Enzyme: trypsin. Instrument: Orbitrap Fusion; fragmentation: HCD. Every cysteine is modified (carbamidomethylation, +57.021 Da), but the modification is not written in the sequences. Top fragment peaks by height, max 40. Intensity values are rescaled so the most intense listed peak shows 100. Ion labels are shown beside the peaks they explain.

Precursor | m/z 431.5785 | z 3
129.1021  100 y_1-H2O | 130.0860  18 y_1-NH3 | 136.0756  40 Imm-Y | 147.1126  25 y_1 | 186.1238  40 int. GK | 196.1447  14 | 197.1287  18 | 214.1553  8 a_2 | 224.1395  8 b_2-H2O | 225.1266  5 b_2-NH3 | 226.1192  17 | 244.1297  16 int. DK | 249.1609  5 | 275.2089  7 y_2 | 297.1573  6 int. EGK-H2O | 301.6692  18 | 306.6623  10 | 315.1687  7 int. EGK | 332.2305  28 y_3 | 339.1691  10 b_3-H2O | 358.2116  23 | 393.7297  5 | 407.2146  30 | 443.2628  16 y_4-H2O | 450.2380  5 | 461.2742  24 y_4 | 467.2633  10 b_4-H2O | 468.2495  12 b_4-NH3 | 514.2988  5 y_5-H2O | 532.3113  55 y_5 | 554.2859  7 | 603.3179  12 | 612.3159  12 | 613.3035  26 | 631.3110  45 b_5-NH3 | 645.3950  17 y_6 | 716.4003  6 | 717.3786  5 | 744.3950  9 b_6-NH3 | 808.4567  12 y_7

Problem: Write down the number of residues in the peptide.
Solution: Its length is 11 residues.

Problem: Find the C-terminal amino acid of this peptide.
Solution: It is lysine (K).

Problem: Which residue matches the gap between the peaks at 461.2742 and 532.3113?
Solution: Observed difference: 71.0371. Matching residue: alanine (A). Residue mass: 71.0371.

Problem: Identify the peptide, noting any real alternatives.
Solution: QLDKYLAEGKK
Match probability: 99%

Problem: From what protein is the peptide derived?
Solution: 2-hydroxyglutaryl-CoA dehydratase D-component (hgdB, D5RC19), residues 21 to 31.

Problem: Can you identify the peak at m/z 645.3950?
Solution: m/z 645.3950, ion y_6, the last 6 residues (LAEGKK), charge 1+.

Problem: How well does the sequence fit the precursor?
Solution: Error in ppm: +0.1 (calculated m/z 431.5785).

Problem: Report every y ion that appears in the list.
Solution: y1, y2, y3, y4, y5, y6 and y7.